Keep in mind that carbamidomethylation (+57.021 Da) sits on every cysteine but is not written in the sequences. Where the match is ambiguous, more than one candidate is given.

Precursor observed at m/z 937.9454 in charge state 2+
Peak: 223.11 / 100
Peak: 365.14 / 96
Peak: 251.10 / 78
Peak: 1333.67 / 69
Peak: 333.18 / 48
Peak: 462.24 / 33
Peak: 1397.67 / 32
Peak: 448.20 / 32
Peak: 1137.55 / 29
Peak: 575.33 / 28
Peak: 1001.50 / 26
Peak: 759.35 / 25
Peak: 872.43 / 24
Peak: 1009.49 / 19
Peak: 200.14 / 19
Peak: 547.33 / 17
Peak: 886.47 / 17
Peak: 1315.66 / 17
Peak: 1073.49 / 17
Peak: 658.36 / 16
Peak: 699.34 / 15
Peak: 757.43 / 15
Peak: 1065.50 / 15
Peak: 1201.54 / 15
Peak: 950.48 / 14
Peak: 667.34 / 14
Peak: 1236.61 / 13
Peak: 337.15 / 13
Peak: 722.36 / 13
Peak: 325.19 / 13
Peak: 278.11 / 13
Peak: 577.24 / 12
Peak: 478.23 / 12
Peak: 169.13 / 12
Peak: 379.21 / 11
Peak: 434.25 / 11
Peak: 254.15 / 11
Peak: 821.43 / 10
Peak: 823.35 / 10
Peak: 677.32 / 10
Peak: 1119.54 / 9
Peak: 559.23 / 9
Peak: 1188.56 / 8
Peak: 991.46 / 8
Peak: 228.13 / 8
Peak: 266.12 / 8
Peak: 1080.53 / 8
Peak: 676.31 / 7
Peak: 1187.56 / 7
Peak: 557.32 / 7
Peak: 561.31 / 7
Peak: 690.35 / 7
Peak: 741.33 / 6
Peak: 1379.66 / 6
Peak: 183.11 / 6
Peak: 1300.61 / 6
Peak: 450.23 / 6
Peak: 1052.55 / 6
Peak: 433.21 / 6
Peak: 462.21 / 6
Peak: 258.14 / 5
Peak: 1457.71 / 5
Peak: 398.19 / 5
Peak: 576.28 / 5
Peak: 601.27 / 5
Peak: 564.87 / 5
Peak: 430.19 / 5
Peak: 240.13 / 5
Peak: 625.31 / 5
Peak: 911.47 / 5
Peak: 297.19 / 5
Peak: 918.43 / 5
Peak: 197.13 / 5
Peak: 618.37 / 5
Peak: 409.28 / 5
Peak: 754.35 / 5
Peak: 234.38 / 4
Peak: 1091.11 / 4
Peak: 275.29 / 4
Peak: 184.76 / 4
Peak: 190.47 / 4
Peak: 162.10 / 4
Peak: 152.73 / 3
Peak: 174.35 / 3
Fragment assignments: 169.13 is int. PV-CO, 197.13 is int. PV, 200.14 is int. NL-CO, 223.11 is a2, 228.13 is int. NL, 251.10 is b2, 254.15 is int. PVG, 258.14 is y2-H2O, 266.12 is int. GAH, 278.11 is int. YN, 325.19 is int. NLP, 333.18 is y3, 337.15 is a3, 365.14 is b3, 379.21 is int. GAHL, 398.19 is int. HLM(ox), 430.19 is y4-H2O, 448.20 is y4, 450.23 is a4, 462.24 is int. PVGAH, 478.23 is b4, 559.23 is y5-H2O, 575.33 is int. PVGAHL, 577.24 is y5, 601.27 is y11^2, 667.34 is y13-CH4SO^2, 676.31 is y6, 699.34 is y13^2, 759.35 is y7-CH4SO, 823.35 is y7, 872.43 is y8-CH4SO, 1009.49 is y9-CH4SO, 1052.55 is b10, 1073.49 is y9, 1080.53 is y10-CH4SO, 1137.55 is y11-CH4SO, 1201.54 is y11, 1236.61 is y12-CH4SO, 1300.61 is y12, 1333.67 is y13-CH4SO, 1379.66 is y13-H2O, 1397.67 is y13
Best match: SYNLPVGAHLM(ox)VEN(deam)GEK 99%
Monoisotopic mass: 1873.8880 Da
Explained intensity: 72%
Bond coverage: 11 of 16
From protein: DNA-directed RNA polymerase subunit beta' (rpoC, A5FIJ4)
Observed mass: 1873.876 Da

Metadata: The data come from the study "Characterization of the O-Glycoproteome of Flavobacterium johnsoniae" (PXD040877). Sample origin: Flavobacterium johnsoniae UW101. Sample conditions: strain: UW101; material: soluble fraction; extract: SDS-PAGE gel bands, trypsin digest. The proteins had been digested by trypsin. Run on Orbitrap Fusion Lumos.